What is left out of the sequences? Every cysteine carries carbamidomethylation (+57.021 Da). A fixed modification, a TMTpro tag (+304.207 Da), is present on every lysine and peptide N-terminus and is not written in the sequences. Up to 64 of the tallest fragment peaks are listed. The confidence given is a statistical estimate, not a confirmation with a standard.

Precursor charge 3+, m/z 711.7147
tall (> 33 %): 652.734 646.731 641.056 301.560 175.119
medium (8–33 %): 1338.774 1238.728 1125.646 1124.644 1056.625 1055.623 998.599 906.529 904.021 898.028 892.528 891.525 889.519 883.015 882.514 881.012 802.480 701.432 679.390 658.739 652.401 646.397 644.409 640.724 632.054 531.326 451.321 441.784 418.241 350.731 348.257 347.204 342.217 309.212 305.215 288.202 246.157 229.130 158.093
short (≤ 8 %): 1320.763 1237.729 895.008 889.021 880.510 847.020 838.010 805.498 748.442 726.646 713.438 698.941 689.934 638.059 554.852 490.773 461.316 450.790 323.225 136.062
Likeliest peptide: RRT[+79.9663]LS[+79.9663]GPVTGLLATAR
Probability: 99%
PTMs: phosphorylation on T3 and phosphorylation on S5 | Theoretical neutral mass: 2132.1193 Da | Error: +1.4 ppm | Matched intensity: 33% | Cleavages seen: 12 of 15 | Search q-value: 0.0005 | Observed mass: 2132.122 Da | Order not fixed by the main ion series: T3-S5, P7-V8
Fragment matches: y1 (175.119) | y2 (246.157) | y3 (347.204) | y4 (418.241) | y5 (531.326) | y6 (644.409) | y7 (701.432) | y8 (802.480) | y10 (998.599) | y11 (1055.623) | b1 (461.316) | b2^2 (309.212) | y1-NH3 (158.093) | y2-NH3 (229.130) | y7-H2O^2 (342.217) | y12-H3PO4 (1124.644) | y13-H3PO4 (1237.729) | b3-H3PO4^2 (350.731) | b5-H3PO4^2 (490.773) | tag ion (305.215) | y11 13C (1056.625) | y12-H3PO4 13C (1125.646) | y13-H3PO4 13C (1238.728)

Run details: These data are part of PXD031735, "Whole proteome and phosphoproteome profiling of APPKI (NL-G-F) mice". Sampled organism(s): Mus musculus. Sample conditions: material: brain. Digestion: trypsin. The instrument in this experiment was Q Exactive HF; ions were fragmented by HCD.